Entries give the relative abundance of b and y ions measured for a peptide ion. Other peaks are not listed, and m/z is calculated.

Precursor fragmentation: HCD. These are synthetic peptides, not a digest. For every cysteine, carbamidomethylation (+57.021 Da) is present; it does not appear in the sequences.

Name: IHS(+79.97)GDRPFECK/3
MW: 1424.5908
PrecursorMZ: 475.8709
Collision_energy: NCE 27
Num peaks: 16
147.113 143 y1
251.150 809 b2
307.143 571 y2
340.657 48 y5++
373.653 381 b6++
418.708 333 y6++
436.186 48 y3
495.713 48 b8++
504.732 381 y8++
560.235 476 b9++
588.231 999 y9++
590.197 48 b5
640.250 143 b10++
656.761 476 y10++
680.307 285 y5
836.408 95 y6

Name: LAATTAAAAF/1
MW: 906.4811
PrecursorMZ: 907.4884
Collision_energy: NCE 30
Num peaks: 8
185.128 277 b2
256.166 507 b3
357.213 461 b4
458.261 415 b5
529.298 815 b6
600.335 999 b7
671.372 507 b8
742.409 138 b9

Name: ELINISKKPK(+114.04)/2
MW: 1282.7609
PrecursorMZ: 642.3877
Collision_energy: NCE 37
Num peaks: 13
243.134 420 b2
261.156 120 y1
356.218 60 b3
358.208 999 y2
464.782 60 y7++
470.261 40 b4
486.303 240 y3
521.324 50 y8++
614.398 90 y4
701.430 310 y5
814.515 100 y6
928.557 130 y7
1041.641 70 y8

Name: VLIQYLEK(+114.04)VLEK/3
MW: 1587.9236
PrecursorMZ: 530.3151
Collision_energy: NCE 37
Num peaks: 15
147.113 400 y1
213.160 769 b2
276.155 350 y2
326.244 80 b3
389.239 460 y3
454.302 80 b4
486.790 70 y7++
488.308 440 y4
568.322 60 y8++
617.366 70 b5
730.446 519 y5
859.488 769 y6
972.572 679 y7
1135.636 999 y8
1263.694 200 y9

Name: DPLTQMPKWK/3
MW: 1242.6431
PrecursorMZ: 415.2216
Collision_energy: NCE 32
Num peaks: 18
147.113 290 y1
213.087 250 b2
279.674 170 y4++
326.171 70 b3
333.192 470 y2
345.194 20 y5++
409.223 120 y6++
427.219 50 b4
456.236 20 b8++
459.747 420 y7++
461.287 140 y3
516.289 160 y8++
555.277 20 b5
558.340 999 y4
564.815 20 y9++
689.380 430 y5
817.439 150 y6
918.487 140 y7

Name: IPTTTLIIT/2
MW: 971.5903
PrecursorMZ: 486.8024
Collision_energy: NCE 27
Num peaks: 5
120.066 979 y1
233.150 370 y2
514.287 420 b5
627.371 999 b6
740.455 569 b7

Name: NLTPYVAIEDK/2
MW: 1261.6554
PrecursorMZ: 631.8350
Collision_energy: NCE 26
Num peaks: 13
147.113 20 y1
228.134 509 b2
262.140 30 y2
329.182 270 b3
391.182 30 y3
467.748 180 y8++
504.266 30 y4
518.271 170 y9++
575.304 70 y5
674.372 50 y6
837.435 50 y7
934.488 999 y8
1035.536 390 y9

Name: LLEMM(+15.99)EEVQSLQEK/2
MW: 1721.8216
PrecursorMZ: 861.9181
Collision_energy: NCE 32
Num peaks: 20
147.113 170 y1
227.175 999 b2
276.155 220 y2
356.218 569 b3
404.214 310 y3
487.258 160 b4
517.298 290 y4
604.330 689 y5
618.792 30 y10++
634.294 60 b5
684.313 30 y11++
732.389 480 y6
831.457 500 y7
892.379 40 b7
960.500 360 y8
991.448 40 b8
1089.542 480 y9
1236.578 230 y10
1367.618 150 y11
1496.661 110 y12

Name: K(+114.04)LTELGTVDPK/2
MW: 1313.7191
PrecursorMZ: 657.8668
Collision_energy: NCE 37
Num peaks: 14
147.113 180 y1
244.166 999 y2
356.229 100 b2
359.193 70 y3
457.277 60 b3
458.261 30 y4
559.309 40 y5
616.330 100 y6
699.404 50 b5
729.414 80 y7
857.473 20 b7
858.457 50 y8
959.504 230 y9
1072.589 70 y10

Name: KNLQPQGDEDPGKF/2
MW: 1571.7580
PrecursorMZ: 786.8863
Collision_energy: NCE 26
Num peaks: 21
243.145 20 b2
294.181 80 y2
351.203 30 y3
356.229 40 b3
448.255 999 y4
484.288 210 b4
563.282 30 y5
692.325 50 y6
704.347 90 b13++
709.399 50 b6
722.839 20 y13++
766.421 10 b7
864.373 40 y8
881.448 70 b8
1010.490 30 b9
1089.485 310 y10
1125.517 649 b10
1217.543 10 y11
1279.591 40 b12
1330.627 20 y12
1444.670 10 y13